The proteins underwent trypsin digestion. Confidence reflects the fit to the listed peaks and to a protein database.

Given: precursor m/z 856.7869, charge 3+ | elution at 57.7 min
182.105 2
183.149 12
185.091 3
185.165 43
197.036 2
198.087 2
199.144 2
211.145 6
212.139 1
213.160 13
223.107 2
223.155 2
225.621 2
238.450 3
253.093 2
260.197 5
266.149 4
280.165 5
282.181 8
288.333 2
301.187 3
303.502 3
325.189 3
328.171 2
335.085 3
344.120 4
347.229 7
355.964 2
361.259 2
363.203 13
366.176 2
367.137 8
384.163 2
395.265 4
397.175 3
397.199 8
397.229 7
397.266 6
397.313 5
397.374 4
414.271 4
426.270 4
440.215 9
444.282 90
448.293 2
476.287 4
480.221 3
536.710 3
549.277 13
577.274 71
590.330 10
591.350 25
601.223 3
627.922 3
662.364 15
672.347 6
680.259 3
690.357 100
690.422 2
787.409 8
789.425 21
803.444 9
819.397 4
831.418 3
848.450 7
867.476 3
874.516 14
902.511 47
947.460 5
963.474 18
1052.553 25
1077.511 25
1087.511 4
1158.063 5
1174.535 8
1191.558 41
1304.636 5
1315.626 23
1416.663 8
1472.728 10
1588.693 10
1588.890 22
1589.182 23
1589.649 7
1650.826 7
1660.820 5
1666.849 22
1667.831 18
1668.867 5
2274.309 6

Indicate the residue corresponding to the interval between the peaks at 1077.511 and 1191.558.
The distance between the peaks is 114.047, which fits the residue mass of asparagine (N), 114.043.

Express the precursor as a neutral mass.
Result 2567.339 Da; calc: (m/z − 1.00728) × 3.

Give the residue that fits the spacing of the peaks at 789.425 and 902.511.
That is a gap of 113.086, so it matches leucine or isoleucine (L/I) (residue mass 113.084).

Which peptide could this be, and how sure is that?
VLPINDHIPPPAINNDQEFPSLK, secure

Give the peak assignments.
183.149  internal-LP-CO
185.091  internal-PS
185.165  a2
211.145  internal-LP
213.160  b2
253.093  internal-DH
260.197  y2
266.149  internal-PPA
282.181  internal-PAI
325.189  internal-PIN
344.120  internal-NND
347.229  y3
363.203  internal-PPPA
366.176  internal-DHI
367.137  internal-NDH
426.270  y4-H2O
440.215  internal-PIND
444.282  y4
476.287  internal-PPPAI
480.221  internal-INDH
577.274  internal-PINDH
590.330  internal-PPPAIN
591.350  y5
690.357  internal-PINDHI
789.425  b7
803.444  b15²⁺
831.418  y7-NH3
848.450  y7
874.516  a8
902.511  b8
963.474  y8
1077.511  y9
1174.535  y10-NH3
1191.558  y10
1304.636  y11
1472.728  y13
1666.849  y15